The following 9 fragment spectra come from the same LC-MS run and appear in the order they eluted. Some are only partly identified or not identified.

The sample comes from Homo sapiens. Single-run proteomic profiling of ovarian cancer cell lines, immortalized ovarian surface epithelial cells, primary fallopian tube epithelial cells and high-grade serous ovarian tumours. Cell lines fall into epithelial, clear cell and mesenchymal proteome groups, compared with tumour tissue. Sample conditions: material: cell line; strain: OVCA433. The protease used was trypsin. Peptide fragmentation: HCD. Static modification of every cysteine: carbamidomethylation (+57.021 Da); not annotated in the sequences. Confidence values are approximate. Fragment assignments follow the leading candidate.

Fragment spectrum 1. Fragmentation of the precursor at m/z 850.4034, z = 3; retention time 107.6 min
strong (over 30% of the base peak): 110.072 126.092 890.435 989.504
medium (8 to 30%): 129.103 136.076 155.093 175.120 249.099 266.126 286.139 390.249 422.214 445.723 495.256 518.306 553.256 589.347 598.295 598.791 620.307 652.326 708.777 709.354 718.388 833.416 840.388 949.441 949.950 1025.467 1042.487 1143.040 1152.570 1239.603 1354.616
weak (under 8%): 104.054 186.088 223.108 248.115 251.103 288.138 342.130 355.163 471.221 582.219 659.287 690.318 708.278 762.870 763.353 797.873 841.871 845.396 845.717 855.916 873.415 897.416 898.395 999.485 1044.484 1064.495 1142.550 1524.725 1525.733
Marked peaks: 175.120: y1 +R; 390.249: y3 +SK; 518.306: y4 +Q; 589.347: y5 +A; 718.388: y6 +E; 833.416: y7 +D; 890.435: y8 +G; 445.723: y8++; 989.504: y9 +V; 495.256: y9++; 1152.570: y10 +Y; 1239.603: y11 +S; 620.307: y11++; 1354.616: y12 +D; 1524.725: y13 +K[Acetyl]; 762.870: y13++; 949.441: y17++; 1064.495: y19++ +MV; 1142.550: y21++ +GV; 266.126: b2 +HQ; 422.214: b4 +GV; 553.256: b5 +M; 652.326: b6 +V; 709.354: b7 +G; 840.388: b8 +M; 897.416: b9 +G; 1025.467: b10 +Q; 598.295: b11++ +K[Acetyl]; 873.415: y8-NH3; 248.115: b2-H2O; 249.099: b2-NH3; 690.318: b13-H2O++; 186.088: int(QG); 223.108: int(SY-CO); 251.103: int(SY); 286.139: int(K[Acetyl]D); 288.138: int(GVM); 471.221: int(GQK[Acetyl]D); 104.054: immonium M; 110.072: immonium H; 126.092: immonium K(ac)-NH3; 136.076: immonium Y; 949.950: y17++ 13C; 1525.733: y13 13C
Top hit: HQGVMVGMGQK[Acetyl]DSYVGDEAQSKR [0.99]
Elemental formula: C105H169N33O37S2
Precursor error: +3.3 ppm

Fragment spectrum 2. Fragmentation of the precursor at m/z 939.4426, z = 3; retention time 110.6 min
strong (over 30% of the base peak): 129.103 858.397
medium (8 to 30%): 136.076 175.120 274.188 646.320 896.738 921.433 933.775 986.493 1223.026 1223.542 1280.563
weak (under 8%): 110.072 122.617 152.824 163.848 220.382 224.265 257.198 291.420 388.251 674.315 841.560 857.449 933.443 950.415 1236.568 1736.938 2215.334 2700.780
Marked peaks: 175.120: y1 +R; 274.188: y2 +V; 646.320: y5 +ENE; 858.397: y7 +PD; 986.493: y8 +K; 1280.563: y21++; 896.738: y22+++ +K; 257.198: b2 +KK; 129.103: b2++; 674.315: y11-NH3++; 933.443: parent-H2O+++; 933.775: parent-NH3+++; 136.076: immonium Y
Top hit: KKN[Deamidated]GNYCVLQMDQSYKPDENEVR [0.25] / KKNGN[Deamidated]YCVLQMDQSYKPDENEVR [0.20] / KKNGNYCVLQMDQ[Deamidated]SYKPDENEVR [0.20] / KKNGNYCVLQ[Deamidated]MDQSYKPDENEVR [0.20]

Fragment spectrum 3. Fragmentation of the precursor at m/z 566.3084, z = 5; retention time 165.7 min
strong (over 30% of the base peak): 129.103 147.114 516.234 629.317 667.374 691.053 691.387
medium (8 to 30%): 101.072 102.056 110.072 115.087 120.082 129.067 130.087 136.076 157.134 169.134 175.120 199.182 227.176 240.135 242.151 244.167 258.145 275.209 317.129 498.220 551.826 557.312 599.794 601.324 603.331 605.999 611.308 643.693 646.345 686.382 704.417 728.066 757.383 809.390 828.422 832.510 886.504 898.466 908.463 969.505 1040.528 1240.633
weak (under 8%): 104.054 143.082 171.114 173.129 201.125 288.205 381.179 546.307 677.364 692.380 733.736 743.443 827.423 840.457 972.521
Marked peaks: 147.114: y1 +K; 275.209: y2 +K; 704.417: y6; 832.510: y7 +K; 551.826: y10++ +AAQ; 605.999: y16+++; 643.693: y17+++ +L; 667.374: y18+++ +A; 691.053: y19+++ +A; 733.736: y20+++ +Q; 258.145: b2 +KE; 516.234: b4 +EE; 629.317: b5 +L; 757.383: b6 +Q; 828.422: b7 +A; 129.103: y1-H2O; 130.087: y1-NH3; 240.135: b2-H2O; 498.220: b4-H2O; 611.308: b5-H2O; 601.324: a5; 317.129: int(NMA); 101.072: immonium Q; 102.056: immonium E; 104.054: immonium M; 691.387: y19+++ 13C
Top hit: KEEELQAALARVEEEAAQKNMALKK [0.98]
Elemental formula: C120H207N35O41S
Precursor error: +5.2 ppm

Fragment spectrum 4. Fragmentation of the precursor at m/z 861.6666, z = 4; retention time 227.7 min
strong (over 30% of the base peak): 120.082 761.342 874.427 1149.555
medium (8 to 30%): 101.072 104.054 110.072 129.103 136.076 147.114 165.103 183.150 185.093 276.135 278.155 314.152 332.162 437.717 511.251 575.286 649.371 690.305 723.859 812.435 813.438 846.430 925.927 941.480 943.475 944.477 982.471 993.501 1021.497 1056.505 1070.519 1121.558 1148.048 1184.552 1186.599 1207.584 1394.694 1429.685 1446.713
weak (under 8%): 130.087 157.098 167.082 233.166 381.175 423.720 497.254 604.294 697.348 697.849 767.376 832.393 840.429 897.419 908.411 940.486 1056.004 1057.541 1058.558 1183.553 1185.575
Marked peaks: 147.114: y1 +K; 278.155: y2 +M; 840.429: y7; 941.480: y8 +T; 1070.519: y9 +E; 1207.584: y10 +H; 604.294: y10++; 690.305: b5; 761.342: b6 +A; 381.175: b6++; 874.427: b7 +I; 437.717: b7++; 1021.497: b8 +F; 511.251: b8++; 1149.555: b9 +Q; 575.286: b9++; 129.103: y1-H2O; 130.087: y1-NH3; 1446.713: y13-H2O; 723.859: y13-H2O++; 767.376: y14-H2O++; 832.393: y15-NH3++; 846.430: a7; 993.501: a8; 1121.558: a9; 157.098: int(PS-CO); 167.082: int(PS-H2O); 185.093: int(PS); 276.135: int(FQ); 314.152: int(PSF-H2O); 332.162: int(PSF); 101.072: immonium Q; 104.054: immonium M; 110.072: immonium H; 120.082: immonium F
Top hit: FRCPEAIFQPSFLGIESSGIHETTFNSIMK [0.90]
Elemental formula: C155H235N39O46S2
Precursor error: -9.2 ppm

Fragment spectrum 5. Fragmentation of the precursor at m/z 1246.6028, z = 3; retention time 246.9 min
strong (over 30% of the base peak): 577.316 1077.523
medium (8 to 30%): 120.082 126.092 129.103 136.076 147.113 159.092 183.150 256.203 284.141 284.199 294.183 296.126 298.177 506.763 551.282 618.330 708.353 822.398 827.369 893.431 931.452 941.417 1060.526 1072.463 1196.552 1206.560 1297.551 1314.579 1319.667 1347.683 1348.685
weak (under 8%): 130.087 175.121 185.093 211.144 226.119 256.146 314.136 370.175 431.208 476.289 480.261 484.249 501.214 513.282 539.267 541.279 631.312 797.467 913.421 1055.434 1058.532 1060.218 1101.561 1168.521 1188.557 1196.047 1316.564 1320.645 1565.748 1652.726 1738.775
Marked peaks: 147.113: y1 +K; 294.183: y2 +F; 480.261: y3 +W; 577.316: y4 +P; 708.353: y5 +M; 822.398: y6 +N; 893.431: y7 +A; 1077.523: y9 +PS; 539.267: y9++; 1206.560: y10 +E; 1319.667: y11 +L; 1196.047: y21++; 284.199: b2 +[Acetyl]-KI; 618.330: b5 +GYN; 931.452: b8 +PDT; 1101.561: b10 +VA; 551.282: b10++; 1347.683: b12 +FV; 129.103: y1-H2O; 130.087: y1-NH3; 1188.557: y10-H2O; 506.763: b9-H2O++; 256.203: a2; 183.150: int(PI-CO); 185.093: int(PS); 211.144: int(PI); 256.146: int(PW-CO); 284.141: int(PW); 296.126: int(PDT-H2O); 298.177: int(PIS); 314.136: int(PDT); 370.175: int(PSAN); 431.208: int(PWF); 501.214: int(PSANM); 541.279: int(PISGW); 631.312: int(PDTVAF); 120.082: immonium F; 136.076: immonium Y; 159.092: immonium W; 1196.552: y21++ 13C; 1348.685: b12 13C
Top hit: [Acetyl]-KIGYNPDTVAFVPISGWNGDNMLEPSANMPWFK [0.85]
Elemental formula: C172H249N41O49S2
Precursor error: +4.6 ppm

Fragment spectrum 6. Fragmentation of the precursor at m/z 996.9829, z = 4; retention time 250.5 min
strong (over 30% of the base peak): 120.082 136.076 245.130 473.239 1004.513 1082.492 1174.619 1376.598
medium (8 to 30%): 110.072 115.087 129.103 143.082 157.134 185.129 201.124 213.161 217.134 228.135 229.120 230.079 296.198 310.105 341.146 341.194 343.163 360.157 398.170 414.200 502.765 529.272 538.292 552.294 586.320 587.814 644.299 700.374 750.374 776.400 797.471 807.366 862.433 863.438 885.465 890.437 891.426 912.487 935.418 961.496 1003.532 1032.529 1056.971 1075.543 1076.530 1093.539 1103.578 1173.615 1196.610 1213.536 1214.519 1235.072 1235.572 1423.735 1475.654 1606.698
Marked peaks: 341.194: y3 +HGK; 529.272: y5 +ST; 644.299: y6 +D; 807.366: y7 +Y; 935.418: y8 +Q; 1082.492: y9 +F; 1213.536: y10 +M; 1376.598: y11 +Y; 1475.654: y12 +V; 1606.698: y13 +M; 1235.072: y20++; 143.082: b2 +AA; 776.400: b8; 891.426: b9 +D; 1004.513: b10 +I; 502.765: b10++; 1103.578: b11 +V; 552.294: b11++; 1174.619: b12 +A; 587.814: b12++; 129.103: y1-H2O; 750.374: b15-NH3++; 115.087: a2; 157.134: int(AI-CO); 185.129: int(AI); 201.124: int(DI-CO); 213.161: int(IV); 217.134: int(PF-CO); 228.135: int(IN); 229.120: int(DI); 230.079: int(ND); 245.130: int(PF); 343.163: int(IND); 360.157: int(DPF); 414.200: int(AIND); 473.239: int(DPFI); 700.374: int(PFIDLN); 110.072: immonium H; 120.082: immonium F; 136.076: immonium Y; 1235.572: y20++ 13C
Top hit: AAFN[Deamidated]SGKVDIVAINDPFIDLNYMVYMFQYDSTHGK [0.99]
Elemental formula: C182H266N42O55S2
Precursor error: +6.9 ppm

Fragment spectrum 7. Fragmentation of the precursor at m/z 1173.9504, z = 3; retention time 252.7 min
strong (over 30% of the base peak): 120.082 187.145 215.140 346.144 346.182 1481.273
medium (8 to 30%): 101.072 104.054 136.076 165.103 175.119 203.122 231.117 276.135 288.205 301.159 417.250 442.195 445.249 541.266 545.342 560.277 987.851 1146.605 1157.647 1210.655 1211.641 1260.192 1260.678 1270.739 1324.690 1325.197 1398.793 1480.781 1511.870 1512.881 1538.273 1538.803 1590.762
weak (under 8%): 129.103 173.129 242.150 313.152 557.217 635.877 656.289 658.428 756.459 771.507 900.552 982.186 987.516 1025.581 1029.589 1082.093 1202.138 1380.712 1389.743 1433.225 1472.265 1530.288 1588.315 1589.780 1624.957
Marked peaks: 175.119: y1 +R; 288.205: y2 +L; 417.250: y3 +E; 545.342: y4 +K; 658.428: y5 +L; 771.507: y6 +L; 900.552: y7 +E; 1029.589: y8 +E; 1157.647: y9 +Q; 1270.739: y10 +L; 635.877: y10++; 1398.793: y11 +Q; 1511.870: y12 +L; 1624.957: y13 +L; 1082.093: y17++; 1146.605: y18++ +E; 1210.655: y19++ +Q; 1260.192: y20++ +V; 1324.690: y21++ +E; 1480.781: y24++ +PSQ; 1538.273: y25++ +D; 215.140: b2 +TL; 346.182: b3 +M; 445.249: b4 +V; 560.277: b5 +D; 1202.138: y19-NH3++; 1472.265: y24-NH3++; 187.145: a2; 203.122: int(MV-CO); 231.117: int(MV); 242.150: int(LQ); 313.152: int(PSQ); 346.144: int(MVD); 442.195: int(PSQE); 541.266: int(PSQEV); 101.072: immonium Q; 104.054: immonium M; 120.082: immonium F; 136.076: immonium Y; 1325.197: y21++ 13C; 1481.273: y24++ 13C; 1512.881: y12 13C
Top hit: TLMVDPSQEVQENYNFLLQLQEELLKELR [0.99]
Elemental formula: C156H251N39O51S
Precursor error: +9.3 ppm

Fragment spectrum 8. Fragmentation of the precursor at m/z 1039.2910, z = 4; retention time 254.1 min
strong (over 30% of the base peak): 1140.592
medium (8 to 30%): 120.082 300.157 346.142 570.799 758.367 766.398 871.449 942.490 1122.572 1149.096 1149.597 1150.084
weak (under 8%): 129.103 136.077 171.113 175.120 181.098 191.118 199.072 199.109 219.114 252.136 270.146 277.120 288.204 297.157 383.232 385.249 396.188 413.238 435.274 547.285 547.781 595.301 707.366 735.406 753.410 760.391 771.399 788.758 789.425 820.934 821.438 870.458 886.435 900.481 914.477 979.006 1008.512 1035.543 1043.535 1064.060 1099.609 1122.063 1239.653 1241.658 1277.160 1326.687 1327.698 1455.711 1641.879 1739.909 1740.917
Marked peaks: 175.120: y1 +R; 288.204: y2 +L; 435.274: y3 +F; 595.301: y4 +C; 758.367: y5 +Y; 871.449: y6 +I; 942.490: y7 +A; 1043.535: y8 +T; 1140.592: y9 +P; 570.799: y9++; 1239.653: y10 +V; 1326.687: y11 +S; 1455.711: y12 +E; 171.113: b2 +IG; 300.157: b3 +E; 413.238: b4 +L; 771.399: b14++; 820.934: b15++ +V; 1739.909: b16 +V; 870.458: b16++; 1149.096: b22++; 1122.572: y9-H2O; 385.249: a4; 181.098: int(PT-H2O); 191.118: int(AF-CO); 199.109: int(PT); 219.114: int(AF); 252.136: int(PTA-H2O); 270.146: int(PTA); 277.120: int(FE); 383.232: int(PTAI); 120.082: immonium F; 136.077: immonium Y; 821.438: b15++ 13C; 1149.597: b22++ 13C; 1327.698: y11 13C; 1740.917: b16 13C
Top hit: IGELLDQASVTREEVVSELGNGIAAFESVPTAIYCFLR [0.99]
Elemental formula: C184H293N47O60S
Precursor error: +7.4 ppm

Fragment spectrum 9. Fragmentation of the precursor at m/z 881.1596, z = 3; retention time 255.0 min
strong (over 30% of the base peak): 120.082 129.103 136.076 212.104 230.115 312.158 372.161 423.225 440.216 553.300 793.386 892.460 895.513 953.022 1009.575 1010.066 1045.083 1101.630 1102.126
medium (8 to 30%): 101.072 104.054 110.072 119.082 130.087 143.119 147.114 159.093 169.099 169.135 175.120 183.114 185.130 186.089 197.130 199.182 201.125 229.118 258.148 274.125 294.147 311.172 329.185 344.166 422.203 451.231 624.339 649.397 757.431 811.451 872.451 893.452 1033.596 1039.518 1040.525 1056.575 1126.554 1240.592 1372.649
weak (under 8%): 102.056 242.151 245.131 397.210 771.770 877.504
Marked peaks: 147.114: y1 +K; 423.225: y3 +FE; 649.397: y5 +LI; 877.504: y7 +ID; 1033.596: y9 +GV; 895.513: y15++; 953.022: y16++ +D; 1009.575: y17++ +I; 1045.083: y18++ +A; 1101.630: y19++ +L; 312.158: b3 +[Gln->pyro-Glu]-QVT; 440.216: b4 +Q; 553.300: b5 +L; 624.339: b6 +A; 129.103: y1-H2O; 130.087: y1-NH3; 258.148: y2-H2O; 294.147: b3-H2O; 422.203: b4-H2O; 183.114: a2; 185.130: int(LA); 201.125: int(VT); 212.104: int(TQ-H2O); 229.118: int(ID); 230.115: int(TQ); 242.151: int(QL); 311.172: int(VTQ-H2O); 329.185: int(VTQ); 101.072: immonium Q; 102.056: immonium E; 120.082: immonium F; 1102.126: y19++ 13C
Top hit: [Gln->pyro-Glu]-QVTQLAIDTEERLKGVIDLIFEK [0.99]
Elemental formula: C119H197N29O38
Precursor error: +7.4 ppm